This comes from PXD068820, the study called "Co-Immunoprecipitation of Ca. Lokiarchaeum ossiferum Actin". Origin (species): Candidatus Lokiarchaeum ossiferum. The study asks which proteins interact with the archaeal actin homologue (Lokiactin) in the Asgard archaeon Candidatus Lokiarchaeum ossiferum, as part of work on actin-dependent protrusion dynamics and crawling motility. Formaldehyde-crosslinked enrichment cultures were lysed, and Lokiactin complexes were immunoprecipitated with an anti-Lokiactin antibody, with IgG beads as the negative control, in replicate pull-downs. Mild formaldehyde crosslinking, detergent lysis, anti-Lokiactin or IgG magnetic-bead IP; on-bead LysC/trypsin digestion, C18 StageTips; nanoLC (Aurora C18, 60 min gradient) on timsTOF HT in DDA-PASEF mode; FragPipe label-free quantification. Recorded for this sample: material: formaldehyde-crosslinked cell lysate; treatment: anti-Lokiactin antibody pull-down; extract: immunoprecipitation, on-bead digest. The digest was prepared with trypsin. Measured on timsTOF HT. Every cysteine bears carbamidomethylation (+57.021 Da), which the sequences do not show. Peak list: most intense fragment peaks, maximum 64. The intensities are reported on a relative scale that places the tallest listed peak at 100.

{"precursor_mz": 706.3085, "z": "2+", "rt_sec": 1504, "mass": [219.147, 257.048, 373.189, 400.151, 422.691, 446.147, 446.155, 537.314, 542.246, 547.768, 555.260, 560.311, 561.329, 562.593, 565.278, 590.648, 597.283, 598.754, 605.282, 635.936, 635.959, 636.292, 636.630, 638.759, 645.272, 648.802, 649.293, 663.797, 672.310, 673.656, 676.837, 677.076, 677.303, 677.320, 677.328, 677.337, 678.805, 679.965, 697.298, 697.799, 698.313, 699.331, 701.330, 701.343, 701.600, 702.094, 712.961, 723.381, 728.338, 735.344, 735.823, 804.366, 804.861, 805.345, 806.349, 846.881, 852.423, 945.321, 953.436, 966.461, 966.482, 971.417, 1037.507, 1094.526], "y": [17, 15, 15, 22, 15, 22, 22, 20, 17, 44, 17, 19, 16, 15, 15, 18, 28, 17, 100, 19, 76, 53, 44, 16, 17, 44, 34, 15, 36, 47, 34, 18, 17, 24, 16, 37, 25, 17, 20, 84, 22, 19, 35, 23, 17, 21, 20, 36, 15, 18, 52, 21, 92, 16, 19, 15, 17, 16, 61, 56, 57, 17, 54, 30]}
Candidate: DSDGANEYYLHK, secure
PTMs: none; Molecular formula: C61H86N16O23; Matched intensity: 28%; Bond coverage: 8 of 11; Source protein: Gfo/Idh/MocA family oxidoreductase (NEF87_003807, A0ABY6HVH4); Position in protein: 249-260; Measured neutral mass: 1410.602 Da; Order not shown by the fragments: Y9-K12
Assigned peaks: y4 = 560.31; y5 = 723.38; y6 = 852.42; y7 = 966.46; y8 = 1037.51; y9 = 1094.53; y9++ = 547.77; y10++ = 605.28; y11++ = 648.80; b5 = 446.16; p-H2O++ = 697.30; p-NH3++ = 697.80